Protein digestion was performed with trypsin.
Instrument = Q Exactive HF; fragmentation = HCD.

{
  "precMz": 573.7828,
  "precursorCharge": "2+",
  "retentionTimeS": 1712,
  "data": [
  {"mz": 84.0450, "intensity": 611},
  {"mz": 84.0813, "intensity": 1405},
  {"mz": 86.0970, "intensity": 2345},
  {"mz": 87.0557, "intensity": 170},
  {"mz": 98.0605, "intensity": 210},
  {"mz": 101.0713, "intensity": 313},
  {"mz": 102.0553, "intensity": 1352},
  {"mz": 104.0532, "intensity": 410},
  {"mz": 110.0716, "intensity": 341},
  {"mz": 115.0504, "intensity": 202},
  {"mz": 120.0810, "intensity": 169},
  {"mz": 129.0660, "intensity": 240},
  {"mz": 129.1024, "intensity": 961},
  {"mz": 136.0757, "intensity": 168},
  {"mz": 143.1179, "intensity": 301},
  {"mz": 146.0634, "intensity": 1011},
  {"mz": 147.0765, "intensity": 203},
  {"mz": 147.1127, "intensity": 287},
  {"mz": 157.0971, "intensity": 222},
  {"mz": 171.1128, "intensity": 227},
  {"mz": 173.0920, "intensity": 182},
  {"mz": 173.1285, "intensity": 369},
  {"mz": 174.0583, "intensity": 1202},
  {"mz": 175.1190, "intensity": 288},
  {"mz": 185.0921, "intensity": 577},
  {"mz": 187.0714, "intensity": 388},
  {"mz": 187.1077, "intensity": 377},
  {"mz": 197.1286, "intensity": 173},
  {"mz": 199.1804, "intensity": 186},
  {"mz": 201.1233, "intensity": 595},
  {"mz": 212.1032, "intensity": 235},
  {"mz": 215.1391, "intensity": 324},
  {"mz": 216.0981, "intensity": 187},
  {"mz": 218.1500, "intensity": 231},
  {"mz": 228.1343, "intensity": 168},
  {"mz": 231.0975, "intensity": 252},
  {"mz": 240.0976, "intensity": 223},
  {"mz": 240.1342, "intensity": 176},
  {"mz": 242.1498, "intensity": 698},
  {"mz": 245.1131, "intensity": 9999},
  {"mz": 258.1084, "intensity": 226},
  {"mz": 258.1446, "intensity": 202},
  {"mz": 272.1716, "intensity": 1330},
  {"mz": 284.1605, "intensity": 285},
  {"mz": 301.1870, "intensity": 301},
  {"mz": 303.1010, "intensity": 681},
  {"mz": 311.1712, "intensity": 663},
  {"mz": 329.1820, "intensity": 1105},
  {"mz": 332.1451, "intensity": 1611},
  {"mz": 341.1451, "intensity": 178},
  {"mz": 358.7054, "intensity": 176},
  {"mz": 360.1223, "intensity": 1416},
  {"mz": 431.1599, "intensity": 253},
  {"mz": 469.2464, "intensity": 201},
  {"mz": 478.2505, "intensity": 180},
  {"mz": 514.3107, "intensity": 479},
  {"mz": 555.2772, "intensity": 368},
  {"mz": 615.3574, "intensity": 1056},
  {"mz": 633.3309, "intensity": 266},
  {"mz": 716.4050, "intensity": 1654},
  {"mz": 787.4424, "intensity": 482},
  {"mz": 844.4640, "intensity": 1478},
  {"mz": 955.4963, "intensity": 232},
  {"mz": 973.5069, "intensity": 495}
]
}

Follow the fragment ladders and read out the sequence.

The precursor at m/z 573.7828 with charge 2+ has a neutral mass of 1145.551 Da.

With water plus a proton (19.018) as the starting point, the y ladder from the C-terminus reads:
y1 175.1190: +156.1012 = R
y2 272.1716: +97.0526 = P
y? 514.3107: +242.1391 = perhaps E + L/I, or K + N (order unknown)
y? 615.3574: +101.0467 = T
y? 716.4050: +101.0476 = T
y? 787.4424: +71.0374 = A
y? 844.4640: +57.0216 = G
y? 973.5069: +129.0429 = E
Delta (MH+ - last y): 173.05 = M with the terminal +42.01

Here is the b series, read from the N-terminus and starting from a proton (1.007):
b1 174.0583: +173.0510 = M with the terminal +42.01
b2 303.1010: +129.0427 = E
b3 360.1223: +57.0213 = G
b4 431.1599: +71.0376 = A

Partial sequence: [Acetyl]-MEGATT(242.1391 Da)PR.

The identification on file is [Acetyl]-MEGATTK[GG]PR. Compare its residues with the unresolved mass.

242.1391: K[GG], 242.138 by calculation
Its calculated mass is 1145.550 Da, and the precursor gives 1145.551.

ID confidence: almost certain
Fragment annotation:
175.1190  y(1)
272.1716  y(2)
514.3107  y(3)
615.3574  y(4)
716.4050  y(5)
358.7054  y(5)^2+
787.4424  y(6)
844.4640  y(7)
973.5069  y(8)
174.0583  b(1)
303.1010  b(2)
360.1223  b(3)
431.1599  b(4)
955.4963  y(8)-H2O
478.2505  y(8)-H2O^2+
146.0634  a(1)
240.0976  internal EGA-H2O
258.1084  internal EGA
84.0450  immonium E-H2O
102.0553  immonium E
104.0532  immonium M